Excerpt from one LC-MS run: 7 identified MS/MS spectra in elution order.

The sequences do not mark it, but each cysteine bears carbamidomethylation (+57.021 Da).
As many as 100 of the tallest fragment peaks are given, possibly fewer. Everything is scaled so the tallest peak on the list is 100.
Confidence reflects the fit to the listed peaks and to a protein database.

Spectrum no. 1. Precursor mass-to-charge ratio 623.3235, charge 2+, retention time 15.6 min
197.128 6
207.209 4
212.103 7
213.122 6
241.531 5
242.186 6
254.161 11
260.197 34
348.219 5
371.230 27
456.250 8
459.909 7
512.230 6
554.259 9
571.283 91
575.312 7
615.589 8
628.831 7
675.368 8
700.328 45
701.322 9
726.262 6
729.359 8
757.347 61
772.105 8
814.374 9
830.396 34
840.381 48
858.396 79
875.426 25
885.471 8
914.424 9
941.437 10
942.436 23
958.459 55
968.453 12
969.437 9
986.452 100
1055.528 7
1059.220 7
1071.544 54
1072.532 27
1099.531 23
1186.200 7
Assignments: y2 +LK = 260.197, y6 = 675.368, b2 +RP = 254.161, b5 +TTD = 571.283, b6 +E = 700.328, b7 +G = 757.347, b8 +T = 858.396, b9 +Q = 986.452, b10 +L = 1099.531, y2-H2O = 242.186, y3-NH3 = 371.230, b5-NH3 = 554.259, b8-H2O = 840.381, b9-H2O = 968.453, b9-NH3 = 969.437, a8 = 830.396, a9 = 958.459, a10 = 1071.544
Potential peptides: {"RPTTDEGTQLK": 0.99}
Explained intensity: 75%
From protein: TOG domain-containing protein (LMXM_18_0820, E9ARL9)
Order taken from the database: R1-P2, T3-D5

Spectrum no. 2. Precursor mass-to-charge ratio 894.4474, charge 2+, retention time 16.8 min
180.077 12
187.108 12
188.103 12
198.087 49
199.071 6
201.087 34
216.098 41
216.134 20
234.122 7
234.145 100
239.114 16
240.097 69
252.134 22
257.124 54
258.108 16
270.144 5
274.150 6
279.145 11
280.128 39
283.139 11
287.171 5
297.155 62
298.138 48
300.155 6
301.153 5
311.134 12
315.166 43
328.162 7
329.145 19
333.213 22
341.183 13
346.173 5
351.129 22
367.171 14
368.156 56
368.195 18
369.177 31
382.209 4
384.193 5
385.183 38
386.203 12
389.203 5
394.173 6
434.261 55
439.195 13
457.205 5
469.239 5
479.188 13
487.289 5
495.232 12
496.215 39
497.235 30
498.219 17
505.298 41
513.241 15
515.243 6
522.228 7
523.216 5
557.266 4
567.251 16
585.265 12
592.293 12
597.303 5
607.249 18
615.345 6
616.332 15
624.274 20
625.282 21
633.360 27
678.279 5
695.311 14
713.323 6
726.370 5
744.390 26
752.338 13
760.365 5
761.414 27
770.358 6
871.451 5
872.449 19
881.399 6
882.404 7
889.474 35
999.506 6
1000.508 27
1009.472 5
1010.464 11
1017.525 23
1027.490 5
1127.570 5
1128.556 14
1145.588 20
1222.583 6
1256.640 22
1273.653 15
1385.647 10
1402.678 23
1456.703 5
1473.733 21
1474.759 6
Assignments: y2 +SK = 234.145, y3 +V = 333.213, y4 +T = 434.261, y5 +A = 505.298, y6 +Q = 633.360, y7 +Q = 761.414, y8 +Q = 889.474, y9 +Q = 1017.525, y10 +Q = 1145.588, y11 +Q = 1273.653, y13 +AE = 1473.733, b2 +QS = 216.098, b3 +V = 315.166, b4 +A = 386.203, b5 +E = 515.243, y2-H2O = 216.134, y5-H2O = 487.289, y6-H2O = 615.345, y6-NH3 = 616.332, y7-NH3 = 744.390, y8-NH3 = 872.449, y9-NH3 = 1000.508, y10-H2O = 1127.570, y10-NH3 = 1128.556, y13-NH3 = 1456.703, b2-H2O = 198.087, b2-NH3 = 199.071, b3-H2O = 297.155, b3-NH3 = 298.138, b4-H2O = 368.195, b4-NH3 = 369.177, b5-H2O = 497.235, b5-NH3 = 498.219, b9-H2O = 1009.472, a2 = 188.103, a3 = 287.171, internal SV = 187.108, internal AE = 201.087, internal EQ-H2O = 240.097, internal QQ = 257.124, internal EQ = 258.108, internal QAT-H2O = 283.139, internal VAE = 300.155, internal QAT = 301.153, internal AEQ-H2O = 311.134, internal QQA = 328.162, internal AEQ = 329.145, internal QQQ = 385.183, internal AEQQ = 457.205, internal QQQQ = 513.241
Potential peptides: {"QSVAEQQQQQQATVSK": 0.99}
Explained intensity: 67%
From protein: Cilia- and flagella-associated protein 251 (LMXM_25_1600, E9AXP0)
Order taken from the database: Q1-S2, S15-K16

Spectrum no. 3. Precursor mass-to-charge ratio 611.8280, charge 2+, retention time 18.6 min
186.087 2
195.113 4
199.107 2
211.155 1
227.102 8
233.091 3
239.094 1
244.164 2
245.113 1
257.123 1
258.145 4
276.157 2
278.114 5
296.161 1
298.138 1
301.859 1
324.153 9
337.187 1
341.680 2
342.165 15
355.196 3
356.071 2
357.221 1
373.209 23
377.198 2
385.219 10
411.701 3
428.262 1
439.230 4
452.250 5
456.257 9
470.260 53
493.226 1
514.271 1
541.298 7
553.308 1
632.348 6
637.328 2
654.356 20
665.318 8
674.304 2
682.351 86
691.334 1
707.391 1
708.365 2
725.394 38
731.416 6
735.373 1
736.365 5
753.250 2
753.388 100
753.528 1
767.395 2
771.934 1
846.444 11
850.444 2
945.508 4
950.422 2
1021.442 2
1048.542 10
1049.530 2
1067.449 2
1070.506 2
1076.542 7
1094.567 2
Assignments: y2 +EK = 276.157, y3 +P = 373.209, y4 +P = 470.260, y5 +A = 541.298, y7 +PE = 767.395, b3 +RVE = 385.219, b4 +A = 456.257, b5 +P = 553.308, b6 +E = 682.351, b6^2 = 341.680, b7 +A = 753.388, b7^2 = 377.198, b8 +P = 850.444, b10 +PE = 1076.542, y2-H2O = 258.145, y3-H2O = 355.196, y4-H2O = 452.250, y10-H2O = 1048.542, b4-NH3 = 439.230, b6-NH3 = 665.318, b7-H2O = 735.373, b7-NH3 = 736.365, a3 = 357.221, a4 = 428.262, a6 = 654.356, a7 = 725.394, internal PP = 195.113, internal PE-CO = 199.107, internal PE = 227.102, internal EAP = 298.138, internal PPE = 324.153
Potential peptides: {"RVEAPEAPPEK": 0.99}
Explained intensity: 82%
From protein: Serine/threonine-protein kinase (LMXM_25_2340, E9AXW8)
Order taken from the database: R1-E3
Probable co-eluting peptide: YNVDVSQNKR, charge 2, m/z 611.81; its peaks: b2 = 278.114, y5 = 632.348, y6 = 731.416, y7 = 846.444, y8 = 945.508

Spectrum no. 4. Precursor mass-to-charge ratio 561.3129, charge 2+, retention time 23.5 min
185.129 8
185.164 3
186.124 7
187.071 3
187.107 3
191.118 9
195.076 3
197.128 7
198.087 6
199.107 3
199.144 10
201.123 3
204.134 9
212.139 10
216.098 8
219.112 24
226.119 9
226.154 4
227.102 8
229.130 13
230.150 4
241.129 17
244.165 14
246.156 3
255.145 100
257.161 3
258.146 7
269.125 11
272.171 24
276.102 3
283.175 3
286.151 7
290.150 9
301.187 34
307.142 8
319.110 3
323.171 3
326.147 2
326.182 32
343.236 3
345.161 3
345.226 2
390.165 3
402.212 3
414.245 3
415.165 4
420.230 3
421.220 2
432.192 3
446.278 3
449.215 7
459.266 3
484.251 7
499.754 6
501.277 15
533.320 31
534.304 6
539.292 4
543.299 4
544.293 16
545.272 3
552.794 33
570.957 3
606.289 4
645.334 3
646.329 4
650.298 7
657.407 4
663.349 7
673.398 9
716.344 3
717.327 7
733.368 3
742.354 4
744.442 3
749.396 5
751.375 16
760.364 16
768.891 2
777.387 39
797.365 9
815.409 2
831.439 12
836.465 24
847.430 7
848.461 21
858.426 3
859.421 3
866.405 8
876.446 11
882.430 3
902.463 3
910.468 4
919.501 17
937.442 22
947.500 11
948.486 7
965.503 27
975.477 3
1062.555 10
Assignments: y2 +AR = 246.156, y3 +V = 345.226, y4 +N = 459.266, y6 +LT = 673.398, y7 +Y = 836.465, y8 +E = 965.503, b2 +RE = 286.151, b3 +Y = 449.215, b5 +LT = 663.349, b6 +N = 777.387, b7 +V = 876.446, b8 +A = 947.500, y2-NH3 = 229.130, y5-NH3 = 543.299, y8-NH3 = 948.486, b2-NH3 = 269.125, b3-NH3 = 432.192, b4-H2O = 544.293, b4-NH3 = 545.272, b5-H2O = 645.334, b5-NH3 = 646.329, b5-H2O^2 = 323.171, b6-NH3 = 760.364, b7-NH3 = 859.421, a3 = 421.220, a6 = 749.396, a7 = 848.461, a8 = 919.501, precursor-NH3^2 = 552.794
Potential peptides: {"REYLTNVAR": 0.90}
Explained intensity: 33%
From protein: Chaperonin TCP20 (LMXM_13_1660, E9APJ0)
Order taken from the database: L4-T5

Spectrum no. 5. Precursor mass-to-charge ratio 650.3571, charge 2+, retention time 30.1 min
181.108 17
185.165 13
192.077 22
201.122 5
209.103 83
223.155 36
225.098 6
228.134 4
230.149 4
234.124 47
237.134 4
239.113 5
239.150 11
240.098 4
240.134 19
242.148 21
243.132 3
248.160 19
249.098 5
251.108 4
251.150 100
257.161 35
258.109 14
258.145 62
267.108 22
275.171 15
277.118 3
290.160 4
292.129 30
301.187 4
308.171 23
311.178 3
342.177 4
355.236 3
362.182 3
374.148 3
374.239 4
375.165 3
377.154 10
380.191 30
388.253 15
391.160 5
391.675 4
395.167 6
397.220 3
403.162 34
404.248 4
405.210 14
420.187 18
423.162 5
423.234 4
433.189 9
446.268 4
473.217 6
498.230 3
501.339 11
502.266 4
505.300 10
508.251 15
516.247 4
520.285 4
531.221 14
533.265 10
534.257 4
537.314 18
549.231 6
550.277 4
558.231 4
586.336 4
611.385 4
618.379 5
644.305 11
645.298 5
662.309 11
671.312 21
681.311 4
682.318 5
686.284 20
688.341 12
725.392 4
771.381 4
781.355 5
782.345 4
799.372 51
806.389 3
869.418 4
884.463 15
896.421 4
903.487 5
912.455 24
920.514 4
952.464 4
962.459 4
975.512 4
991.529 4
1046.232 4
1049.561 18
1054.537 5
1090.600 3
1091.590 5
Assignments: y2 +QK = 275.171, y3 +I = 388.253, y4 +L = 501.339, y7 +QYQ = 920.514, y8 +E = 1049.561, b2 +LH = 251.150, b3 +E = 380.191, b4 +Q = 508.251, b5 +Y = 671.312, b6 +Q = 799.372, b7 +L = 912.455, y2-H2O = 257.161, y2-NH3 = 258.145, y7-NH3 = 903.487, b3-H2O = 362.182, b6-H2O = 781.355, b6-NH3 = 782.345, b6-NH3^2 = 391.675, a2 = 223.155, a6 = 771.381, a7 = 884.463, internal QLI = 355.236, internal HEQ-H2O = 377.154, internal HEQ = 395.167, internal YQL = 405.210, internal QYQ = 420.187, internal EQYQ = 549.231, internal HEQY = 558.231
Potential peptides: {"LHEQYQLIQK": 0.99}
Explained intensity: 44%
From protein: Uncharacterized protein (LMXM_18_1360, E9ARS0)
Order taken from the database: L1-H2, Q9-K10
Probable co-eluting peptide: AHVQNMITGVTK, charge 2, m/z 649.85; its peaks: b2 = 209.103, y2 = 248.160, b3 = 308.171, y4 = 404.248, y5 = 505.300, y6 = 618.379, b6 = 681.311, b9 = 952.464

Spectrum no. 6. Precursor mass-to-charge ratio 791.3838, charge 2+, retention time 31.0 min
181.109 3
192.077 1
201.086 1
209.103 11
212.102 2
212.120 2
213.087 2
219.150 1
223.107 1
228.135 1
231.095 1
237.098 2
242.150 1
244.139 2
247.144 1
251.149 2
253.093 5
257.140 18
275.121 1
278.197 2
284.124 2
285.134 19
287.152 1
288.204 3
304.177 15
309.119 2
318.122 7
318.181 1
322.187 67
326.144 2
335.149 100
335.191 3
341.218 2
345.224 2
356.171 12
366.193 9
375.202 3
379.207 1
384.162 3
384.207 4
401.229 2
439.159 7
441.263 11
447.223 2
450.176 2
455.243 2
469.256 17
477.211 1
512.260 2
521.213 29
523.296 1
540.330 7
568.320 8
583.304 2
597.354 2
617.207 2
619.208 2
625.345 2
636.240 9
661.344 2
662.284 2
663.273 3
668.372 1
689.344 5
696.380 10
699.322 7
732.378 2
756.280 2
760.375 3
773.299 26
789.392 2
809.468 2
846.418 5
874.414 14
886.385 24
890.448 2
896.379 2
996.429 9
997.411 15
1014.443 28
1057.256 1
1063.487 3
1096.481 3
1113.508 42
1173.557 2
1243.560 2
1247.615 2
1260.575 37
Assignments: y2 +CR = 335.149, y3 +D = 450.176, y4 +A = 521.213, y5 +D = 636.240, y6 +H = 773.299, y7 +L = 886.385, y8 +Q = 1014.443, y9 +V = 1113.508, y10 +F = 1260.575, y11^2 +H = 699.322, b3 +LAH = 322.187, b4 +F = 469.256, b5 +V = 568.320, b6 +Q = 696.380, b7 +L = 809.468, b11 = 1247.615, y2-NH3 = 318.122, y5-NH3 = 619.208, y8-H2O = 996.429, y8-NH3 = 997.411, y9-NH3 = 1096.481, y10-NH3 = 1243.560, b3-H2O = 304.177, a4 = 441.263, a5 = 540.330, internal AH-CO = 181.109, internal AH = 209.103, internal FV-CO = 219.150, internal VQ = 228.135, internal QL = 242.150, internal FV = 247.144, internal LH = 251.149, internal HD = 253.093, internal HF-CO = 257.140, internal HF = 285.134, internal VQL = 341.218, internal AHF = 356.171, internal FVQ = 375.202, internal QLH = 379.207, internal HDAD = 439.159, internal AHFV = 455.243, internal HFVQ = 512.260
Potential peptides: {"LAHFVQLHDADCR": 0.99}
Explained intensity: 83%
From protein: Radial spokehead-like protein (LMXM_07_0930, E9ALB0)
Order taken from the database: L1-A2, C12-R13

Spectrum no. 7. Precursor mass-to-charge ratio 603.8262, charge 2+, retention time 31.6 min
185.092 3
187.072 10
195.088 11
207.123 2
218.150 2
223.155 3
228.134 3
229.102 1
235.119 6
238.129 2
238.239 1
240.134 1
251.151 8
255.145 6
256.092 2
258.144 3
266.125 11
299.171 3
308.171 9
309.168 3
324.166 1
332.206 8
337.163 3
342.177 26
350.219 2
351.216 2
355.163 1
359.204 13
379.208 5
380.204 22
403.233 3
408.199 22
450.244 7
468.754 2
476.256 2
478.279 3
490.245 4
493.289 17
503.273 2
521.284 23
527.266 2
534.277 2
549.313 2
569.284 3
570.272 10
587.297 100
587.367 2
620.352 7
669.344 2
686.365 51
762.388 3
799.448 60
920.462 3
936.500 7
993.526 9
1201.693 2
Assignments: y3 +PSR = 359.204, y4 +M = 490.245, y5 +P = 587.297, y6 +V = 686.365, y7 +L = 799.448, y8 +H = 936.500, y8^2 = 468.754, y9 +G = 993.526, b5 = 408.199, b6 +L = 521.284, b7 +V = 620.352, y3-NH3 = 342.177, y5-H2O = 569.284, y5-NH3 = 570.272, y6-NH3 = 669.344, b6-H2O = 503.273, a5 = 380.204, a6 = 493.289, internal PS = 185.092, internal GH = 195.088, internal HL-CO = 223.155, internal PM = 229.102, internal HL = 251.151, internal AGH = 266.125, internal GHL = 308.171, internal AAGH = 337.163, internal HLV = 350.219, internal AGHL = 379.208
Potential peptides: {"AAAGHLVPMPSR": 0.99}
Explained intensity: 83%
From protein: Leucine rich repeat protein (LMXM_28_1990, E9B018)
Order taken from the database: P10-R12

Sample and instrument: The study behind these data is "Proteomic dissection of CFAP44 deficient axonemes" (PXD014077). Biological source: Leishmania mexicana MHOM/GT/2001/U1103. Promastigotes extracted with 1% octylglucoside, then 1M NaCl; flagellar skeletons purified by sucrose gradient centrifugation; FASP tryptic digestion; LC-MS/MS on Q Exactive; label-free quantitation (SINQ). Sample conditions: strain: MHOM/GT/2001/U1103 Cas9 T7; material: flagellar skeletons (axonemes) of promastigotes; genotype: parental (Cas9 T7); extract: detergent- and salt-insoluble flagellar skeleton fraction. Digestion protease: trypsin. Instrument: Q Exactive; fragmentation: HCD.